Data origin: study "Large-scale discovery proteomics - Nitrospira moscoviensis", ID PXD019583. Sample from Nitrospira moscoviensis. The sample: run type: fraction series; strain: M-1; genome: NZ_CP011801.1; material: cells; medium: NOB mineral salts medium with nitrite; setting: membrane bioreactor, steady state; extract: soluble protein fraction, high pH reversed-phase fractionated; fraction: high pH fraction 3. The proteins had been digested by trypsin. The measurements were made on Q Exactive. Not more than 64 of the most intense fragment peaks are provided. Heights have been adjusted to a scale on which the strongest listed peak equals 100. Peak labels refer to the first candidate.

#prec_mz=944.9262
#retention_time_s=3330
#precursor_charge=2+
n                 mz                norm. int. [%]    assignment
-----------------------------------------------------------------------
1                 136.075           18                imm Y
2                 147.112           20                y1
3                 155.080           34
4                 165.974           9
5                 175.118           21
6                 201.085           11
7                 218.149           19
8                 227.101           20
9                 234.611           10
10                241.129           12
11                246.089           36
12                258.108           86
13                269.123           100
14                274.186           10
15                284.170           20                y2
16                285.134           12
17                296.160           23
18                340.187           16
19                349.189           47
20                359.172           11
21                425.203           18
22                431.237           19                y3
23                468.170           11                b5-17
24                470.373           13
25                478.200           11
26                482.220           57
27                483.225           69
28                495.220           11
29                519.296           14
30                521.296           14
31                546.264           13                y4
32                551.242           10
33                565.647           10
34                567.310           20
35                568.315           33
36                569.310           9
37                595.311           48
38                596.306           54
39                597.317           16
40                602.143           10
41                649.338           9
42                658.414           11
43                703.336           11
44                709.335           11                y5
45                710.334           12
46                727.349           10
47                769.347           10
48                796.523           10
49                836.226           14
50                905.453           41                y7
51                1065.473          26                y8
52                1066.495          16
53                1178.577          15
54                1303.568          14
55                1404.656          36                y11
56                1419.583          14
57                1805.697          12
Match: TDPGNPELC[Carbamidomethyl]PVYDFHK, 99%
Theoretical neutral mass: 1887.8461 Da
Intensity explained: 17%
Bonds covered: 8 of 15
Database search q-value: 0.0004
From protein: Tryptophan--tRNA ligase (trpS, A0A0K2GHJ2)
Residues: 233-248
Species: Nitrospira moscoviensis